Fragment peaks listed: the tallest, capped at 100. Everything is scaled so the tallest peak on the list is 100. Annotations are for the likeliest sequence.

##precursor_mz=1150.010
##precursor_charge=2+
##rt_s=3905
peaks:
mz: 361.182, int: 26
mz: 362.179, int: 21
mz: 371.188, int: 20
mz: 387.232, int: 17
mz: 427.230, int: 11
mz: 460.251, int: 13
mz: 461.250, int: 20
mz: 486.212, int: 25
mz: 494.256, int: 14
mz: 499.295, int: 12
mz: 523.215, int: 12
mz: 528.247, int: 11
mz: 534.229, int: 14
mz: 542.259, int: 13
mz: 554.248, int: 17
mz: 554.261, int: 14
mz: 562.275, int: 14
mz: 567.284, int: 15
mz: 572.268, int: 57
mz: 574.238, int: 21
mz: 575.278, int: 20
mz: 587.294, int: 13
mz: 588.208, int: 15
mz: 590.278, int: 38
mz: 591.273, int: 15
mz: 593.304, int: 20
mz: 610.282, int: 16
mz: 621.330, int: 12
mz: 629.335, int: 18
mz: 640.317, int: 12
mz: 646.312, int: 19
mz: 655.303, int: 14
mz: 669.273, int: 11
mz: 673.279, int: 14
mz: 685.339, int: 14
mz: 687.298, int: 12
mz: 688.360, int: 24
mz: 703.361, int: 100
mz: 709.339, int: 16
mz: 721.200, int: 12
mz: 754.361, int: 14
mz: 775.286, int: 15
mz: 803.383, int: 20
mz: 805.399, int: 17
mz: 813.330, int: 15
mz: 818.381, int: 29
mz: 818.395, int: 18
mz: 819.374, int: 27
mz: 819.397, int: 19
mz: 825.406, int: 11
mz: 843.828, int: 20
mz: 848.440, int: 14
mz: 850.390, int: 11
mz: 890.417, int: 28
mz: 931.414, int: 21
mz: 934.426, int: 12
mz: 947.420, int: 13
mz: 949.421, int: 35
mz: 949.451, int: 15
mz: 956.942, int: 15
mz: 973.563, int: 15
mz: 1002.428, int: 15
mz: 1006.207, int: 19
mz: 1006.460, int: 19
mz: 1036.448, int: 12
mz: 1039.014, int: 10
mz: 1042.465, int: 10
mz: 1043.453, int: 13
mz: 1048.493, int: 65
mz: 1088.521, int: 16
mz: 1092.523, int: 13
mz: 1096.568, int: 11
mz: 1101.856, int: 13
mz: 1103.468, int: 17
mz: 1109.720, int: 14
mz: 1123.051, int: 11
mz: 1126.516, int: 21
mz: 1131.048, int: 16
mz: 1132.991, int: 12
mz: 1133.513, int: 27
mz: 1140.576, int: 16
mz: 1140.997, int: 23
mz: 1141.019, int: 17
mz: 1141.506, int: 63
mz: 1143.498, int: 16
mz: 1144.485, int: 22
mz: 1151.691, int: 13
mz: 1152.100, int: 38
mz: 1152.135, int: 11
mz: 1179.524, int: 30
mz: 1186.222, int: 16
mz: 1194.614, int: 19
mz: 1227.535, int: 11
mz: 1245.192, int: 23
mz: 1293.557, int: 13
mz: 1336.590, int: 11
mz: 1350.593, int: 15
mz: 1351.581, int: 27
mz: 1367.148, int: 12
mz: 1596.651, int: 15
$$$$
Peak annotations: [(361.18, "y3 +ADR"), (460.25, "y4 +V"), (575.28, "y5 +D"), (688.36, "y6 +L"), (803.38, "y7 +D"), (890.42, "y8 +S"), (1048.49, "y10 +SA"), (1179.52, "y11 +M"), (1293.56, "y12 +N"), (1350.59, "y13 +G"), (1596.65, "y15 +DM"), (1042.47, "y20(2+)"), (590.28, "b6"), (703.36, "b7 +L"), (818.40, "b8 +D"), (949.42, "b9 +M"), (1006.46, "b10 +G"), (572.27, "b6-18"), (685.34, "b7-18"), (931.41, "b9-18"), (1103.47, "b11-17"), (1141.00, "p-18(2+)"), (1141.51, "p-17(2+)"), (819.40, "b8 M+1")]
Potential peptides:
* SQSSSLLDMGNMSASDLDVADR - confident, 99%
PTMs: none; Matched intensity: 37%; Bond coverage: 14 of 21; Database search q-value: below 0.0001

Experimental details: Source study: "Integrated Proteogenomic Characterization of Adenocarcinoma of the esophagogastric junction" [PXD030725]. In terms of species, the sample is from Homo sapiens. Recorded for this sample: material: esophagogastric junction tissue. Proteins were cut into peptides with trypsin. Tandem mass spectra were obtained on autoflex.